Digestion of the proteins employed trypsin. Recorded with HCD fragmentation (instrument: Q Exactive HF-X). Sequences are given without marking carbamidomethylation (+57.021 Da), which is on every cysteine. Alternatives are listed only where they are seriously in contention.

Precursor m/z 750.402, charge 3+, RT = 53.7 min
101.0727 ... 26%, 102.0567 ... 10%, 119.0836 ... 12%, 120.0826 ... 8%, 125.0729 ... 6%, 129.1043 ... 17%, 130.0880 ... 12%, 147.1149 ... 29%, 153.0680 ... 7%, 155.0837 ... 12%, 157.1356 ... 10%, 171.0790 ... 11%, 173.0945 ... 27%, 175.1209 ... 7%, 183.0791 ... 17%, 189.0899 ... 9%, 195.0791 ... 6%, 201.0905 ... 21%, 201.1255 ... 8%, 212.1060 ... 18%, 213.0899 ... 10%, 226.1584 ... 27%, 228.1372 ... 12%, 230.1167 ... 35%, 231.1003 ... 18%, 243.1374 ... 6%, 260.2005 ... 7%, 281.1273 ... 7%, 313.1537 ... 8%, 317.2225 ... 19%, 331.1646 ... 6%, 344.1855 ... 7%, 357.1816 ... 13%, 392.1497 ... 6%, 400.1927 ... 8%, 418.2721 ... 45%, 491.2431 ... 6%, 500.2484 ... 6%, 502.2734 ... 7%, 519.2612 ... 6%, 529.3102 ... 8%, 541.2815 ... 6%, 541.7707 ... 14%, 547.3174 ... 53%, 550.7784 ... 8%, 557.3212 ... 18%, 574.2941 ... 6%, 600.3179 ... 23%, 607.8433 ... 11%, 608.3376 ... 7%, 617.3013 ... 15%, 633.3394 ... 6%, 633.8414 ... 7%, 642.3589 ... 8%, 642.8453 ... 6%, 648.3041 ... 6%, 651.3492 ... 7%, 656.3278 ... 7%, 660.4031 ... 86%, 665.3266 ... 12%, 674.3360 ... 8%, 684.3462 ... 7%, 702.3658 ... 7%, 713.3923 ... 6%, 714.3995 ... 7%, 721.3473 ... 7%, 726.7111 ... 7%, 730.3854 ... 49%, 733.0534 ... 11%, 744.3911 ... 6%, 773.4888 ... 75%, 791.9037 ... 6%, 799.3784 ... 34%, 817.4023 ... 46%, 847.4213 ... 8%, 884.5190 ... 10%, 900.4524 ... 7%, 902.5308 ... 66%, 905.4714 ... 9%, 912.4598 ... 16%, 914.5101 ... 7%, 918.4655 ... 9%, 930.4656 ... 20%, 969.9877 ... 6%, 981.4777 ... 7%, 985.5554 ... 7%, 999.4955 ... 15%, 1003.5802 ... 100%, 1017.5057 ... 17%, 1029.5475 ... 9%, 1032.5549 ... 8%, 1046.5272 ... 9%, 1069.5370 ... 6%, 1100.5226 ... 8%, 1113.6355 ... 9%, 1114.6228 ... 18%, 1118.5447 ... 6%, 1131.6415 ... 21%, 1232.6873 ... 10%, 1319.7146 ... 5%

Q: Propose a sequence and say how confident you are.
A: EAPKFEDLSTQTEILETGIK (prob. 99%)

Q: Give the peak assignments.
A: 1003.58 y9 | 660.40 y6 | 773.49 y7 | 902.53 y8 | 547.32 y5 | 730.39 int. PKFEDL | 418.27 y4 | 230.12 int. TQ | 799.38 b7-H2O | 147.11 y1 | 173.09 a2 | 226.16 int. PK | 101.07 Imm-Q | 201.09 b2 | 1131.64 y10 | 930.47 b8 | 317.22 y3 | 1114.62 y10-NH3 | 231.10 int. TE | 557.32 y10-H2O 2+ | 212.11 int. TQ-H2O | 129.10 y1-H2O | 1017.51 b9 | 183.08 b2-H2O | 912.46 b8-H2O | 617.30 int. PKFED | 999.50 b9-H2O | 665.33 b12-H2O 2+ | 130.09 y1-NH3 | 171.08 int. ST-H2O | 607.84 y11-H2O 2+ | 102.06 a1 | 213.09 int. TE-H2O | 1232.69 y11 | 884.52 y8-H2O | 1113.64 y10-H2O | 189.09 int. ST | 674.34 b12 2+ | 550.78 b10-H2O 2+ | 201.13 y4-NH3 2+ | 120.08 Imm-F | 529.31 y5-H2O | 313.15 int. TQT-H2O | 400.19 b7-H2O 2+ | 684.35 b6-H2O | 260.20 y2 | 608.34 y11-NH3 2+ | 344.19 int. TEI | 502.27 int. PKFE | 392.15 int. FED | 1118.54 b10 | 331.16 int. TQT | 243.14 int. EI | 500.25 b9-H2O 2+ | 744.39 prec-H2O 3+ | 1319.71 y12

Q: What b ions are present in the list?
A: b2, b8, b9, b10 and b12.